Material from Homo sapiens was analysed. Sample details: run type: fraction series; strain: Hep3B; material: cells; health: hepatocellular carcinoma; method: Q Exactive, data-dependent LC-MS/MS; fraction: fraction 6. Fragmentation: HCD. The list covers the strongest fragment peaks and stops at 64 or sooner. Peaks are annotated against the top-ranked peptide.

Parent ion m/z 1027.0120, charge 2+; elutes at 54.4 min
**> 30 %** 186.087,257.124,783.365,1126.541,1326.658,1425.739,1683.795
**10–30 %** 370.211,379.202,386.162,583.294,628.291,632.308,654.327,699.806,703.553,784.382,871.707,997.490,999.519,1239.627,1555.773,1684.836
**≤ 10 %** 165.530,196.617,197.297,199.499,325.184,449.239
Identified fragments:
379.202 → y(3) +MTK
583.294 → y(5) +GF
654.327 → y(6) +A
783.365 → y(7) +E
997.490 → y(9) +TI
1126.541 → y(10) +E
1239.627 → y(11) +I
1326.658 → y(12) +S
1425.739 → y(13) +V
1683.795 → y(15) +EE
186.087 → b(2) +AN
257.124 → b(3) +A
370.211 → b(4) +L
628.291 → b(6) +EE
Potential peptides:
#1 ANALEEVSIETIEAGFMTK - firm
Mods: none; Molecular formula: C89H145N21O32S; Backbone bonds with an ion: 12 of 18; Residues the ladder does not order: A1-N2, T11-I12, G15-F16, M17-K19